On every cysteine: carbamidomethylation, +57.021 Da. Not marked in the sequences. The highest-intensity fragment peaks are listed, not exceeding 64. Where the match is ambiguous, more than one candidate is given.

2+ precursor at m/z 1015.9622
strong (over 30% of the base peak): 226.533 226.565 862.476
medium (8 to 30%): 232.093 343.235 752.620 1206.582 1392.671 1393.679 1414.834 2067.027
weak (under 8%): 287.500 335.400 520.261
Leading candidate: SGSMEFSVGGDDPGAFFPVK
Match confidence: 0.90
Modifications: none
Monoisotopic mass: 2029.9091 Da
Explained intensity: 37%
Bonds covered: 5 of 19
Precursor neutral mass: 2029.910 Da
Order not shown by the fragments: S1-S3, M4-F6, S7-V8, G9-D12, P13-F17, P18-K20
Labelled peaks: 343.235 [y3], 862.476 [y8], 1206.582 [y12], 1392.671 [y14], 232.093 [b3], 1393.679 [y14 isotope]

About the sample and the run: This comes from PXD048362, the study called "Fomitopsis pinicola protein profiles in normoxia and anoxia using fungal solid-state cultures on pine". Sample organism: Fomitopsis pinicola. Cleavage enzyme: trypsin. Note that the instrument was Orbitrap Exploris 480.